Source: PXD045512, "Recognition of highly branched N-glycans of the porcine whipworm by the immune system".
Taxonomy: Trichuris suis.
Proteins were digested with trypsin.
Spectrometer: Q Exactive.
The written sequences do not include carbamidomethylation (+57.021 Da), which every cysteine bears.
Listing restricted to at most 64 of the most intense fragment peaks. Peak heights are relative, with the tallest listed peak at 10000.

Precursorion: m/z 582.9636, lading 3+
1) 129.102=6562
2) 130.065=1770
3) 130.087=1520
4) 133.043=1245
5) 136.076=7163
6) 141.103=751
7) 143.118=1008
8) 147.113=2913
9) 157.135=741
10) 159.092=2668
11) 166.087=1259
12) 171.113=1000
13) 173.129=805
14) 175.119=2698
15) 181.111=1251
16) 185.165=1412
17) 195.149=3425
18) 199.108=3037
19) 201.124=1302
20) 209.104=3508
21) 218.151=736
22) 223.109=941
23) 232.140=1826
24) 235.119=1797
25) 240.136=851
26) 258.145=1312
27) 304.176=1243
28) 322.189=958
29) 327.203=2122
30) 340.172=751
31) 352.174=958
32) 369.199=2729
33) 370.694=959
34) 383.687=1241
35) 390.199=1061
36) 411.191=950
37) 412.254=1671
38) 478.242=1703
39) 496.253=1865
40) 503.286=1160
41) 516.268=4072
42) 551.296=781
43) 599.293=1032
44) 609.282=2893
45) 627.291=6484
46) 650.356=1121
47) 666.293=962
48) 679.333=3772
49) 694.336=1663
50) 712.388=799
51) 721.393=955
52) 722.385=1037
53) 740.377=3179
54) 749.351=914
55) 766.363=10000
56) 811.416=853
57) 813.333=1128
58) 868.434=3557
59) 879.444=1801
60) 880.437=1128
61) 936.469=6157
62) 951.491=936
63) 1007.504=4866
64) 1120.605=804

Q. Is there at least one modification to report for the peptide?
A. No modifications to list.

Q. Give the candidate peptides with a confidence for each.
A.
1. HALSSMLAGLSYFHGR (99%)

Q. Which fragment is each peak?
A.
136.076: immonium Y
143.118: int. GL-28
171.113: int. GL
173.129: int. LS-28
175.119: y1
181.111: a2
201.124: int. LS
209.104: b2
232.140: y2
240.136: int. GLS-18
258.145: int. GLS
304.176: b3-18
322.189: b3
340.172: y5^2
352.174: y3-17
369.199: y3
370.694: b7^2
383.687: y6^2
478.242: b5-18
496.253: b5
516.268: y4
609.282: b6-18
627.291: b6
679.333: y5
740.377: b7
766.363: y6
811.416: b8
868.434: b9
879.444: y7
936.469: y8
1007.504: y9
1120.605: y10

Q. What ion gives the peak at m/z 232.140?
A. At m/z 232.140 the ion is y2, which denotes the last 2 residues (GR), charge 1+.